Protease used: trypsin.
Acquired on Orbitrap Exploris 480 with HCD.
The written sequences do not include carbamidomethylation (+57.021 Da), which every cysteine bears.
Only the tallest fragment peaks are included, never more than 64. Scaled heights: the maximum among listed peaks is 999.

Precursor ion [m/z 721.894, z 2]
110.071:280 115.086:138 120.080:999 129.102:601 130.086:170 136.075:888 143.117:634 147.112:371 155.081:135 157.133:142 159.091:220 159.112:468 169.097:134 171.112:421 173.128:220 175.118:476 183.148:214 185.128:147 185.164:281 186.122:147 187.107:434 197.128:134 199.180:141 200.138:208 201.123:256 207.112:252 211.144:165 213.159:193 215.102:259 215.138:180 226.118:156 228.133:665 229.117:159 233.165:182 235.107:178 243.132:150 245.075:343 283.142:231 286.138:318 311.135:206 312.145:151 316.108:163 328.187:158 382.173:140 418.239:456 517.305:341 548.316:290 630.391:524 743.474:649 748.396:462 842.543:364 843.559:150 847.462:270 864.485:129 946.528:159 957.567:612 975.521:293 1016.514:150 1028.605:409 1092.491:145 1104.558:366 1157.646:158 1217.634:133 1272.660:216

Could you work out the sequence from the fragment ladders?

Precursor m/z = 721.894, charge = 2+, neutral mass = 1441.773 Da.

y fragments, read from the C-terminus, starting with one water and one proton (19.018):
y1 175.118: +156.100 = R
y ion 418.239: +243.121 = a gap, perhaps D + K, or R + S
y ion 517.305: +99.066 = V
y ion 630.391: +113.086 = L/I
y ion 743.474: +113.083 = L/I
y ion 842.543: +99.069 = V
y ion 957.567: +115.024 = D
y ion 1028.605: +71.038 = A
y ion 1157.646: +129.041 = E
Spacing between the final y ion and MH+: 285.13 = a gap, perhaps E + R, or V + W

The b ions, taken from the N-terminus, build up from a proton (1.007):
b2 171.112: +170.105 = a gap, perhaps A + V, or G + L/I
b3 286.138: +115.026 = D

What the steps support is <170.105>DEADVLLV<243.121>R; they leave the rest open. Leu and Ile weigh the same, so both are written L.

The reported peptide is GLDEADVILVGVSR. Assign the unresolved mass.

170.105 = GL (calculated 170.106)
243.121 = GVS (calculated 243.122)
Peptide mass: 1441.778 Da (calculated).

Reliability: 0.99
Labelled peaks: 175.12 (y1+) | 418.24 (y4+) | 517.31 (y5+) | 630.39 (y6+) | 743.47 (y7+) | 842.54 (y8+) | 957.57 (y9+) | 1028.61 (y10+) | 1157.65 (y11+) | 171.11 (b2+) | 286.14 (b3+) | 143.12 (a2+) | 328.19 (internal-DVI)